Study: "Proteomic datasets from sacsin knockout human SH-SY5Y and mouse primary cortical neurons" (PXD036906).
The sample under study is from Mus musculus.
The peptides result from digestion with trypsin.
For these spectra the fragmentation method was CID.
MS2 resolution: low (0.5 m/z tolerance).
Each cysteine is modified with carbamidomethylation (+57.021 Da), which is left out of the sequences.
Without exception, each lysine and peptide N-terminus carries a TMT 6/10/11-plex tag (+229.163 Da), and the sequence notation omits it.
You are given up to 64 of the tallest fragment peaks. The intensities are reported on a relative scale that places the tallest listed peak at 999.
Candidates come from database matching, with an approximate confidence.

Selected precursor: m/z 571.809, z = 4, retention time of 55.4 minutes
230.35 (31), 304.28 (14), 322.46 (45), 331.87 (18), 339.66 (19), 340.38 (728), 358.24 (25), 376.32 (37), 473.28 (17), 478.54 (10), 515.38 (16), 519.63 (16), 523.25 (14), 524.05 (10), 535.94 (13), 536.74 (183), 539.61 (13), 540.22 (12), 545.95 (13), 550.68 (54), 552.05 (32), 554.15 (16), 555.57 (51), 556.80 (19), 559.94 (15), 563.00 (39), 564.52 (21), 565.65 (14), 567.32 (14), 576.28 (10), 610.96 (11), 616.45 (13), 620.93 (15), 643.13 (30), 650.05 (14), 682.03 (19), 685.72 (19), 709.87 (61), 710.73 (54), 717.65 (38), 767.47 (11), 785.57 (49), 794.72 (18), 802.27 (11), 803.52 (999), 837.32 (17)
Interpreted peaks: 376.32 (y1), 340.38 (y3(2+)), 785.57 (y13(2+)), 717.65 (b12(2+)), 803.52 (b14(2+))
Putative peptide: SLERPSSSASMAGDFRK (99%)
Modified residues: only the fixed ones; Bond coverage: 4 of 16; Organism: Mus musculus; Observed mass: 2283.207 Da; Order taken from the database: S1-R4, P5-A12, G13-D14, F15-R16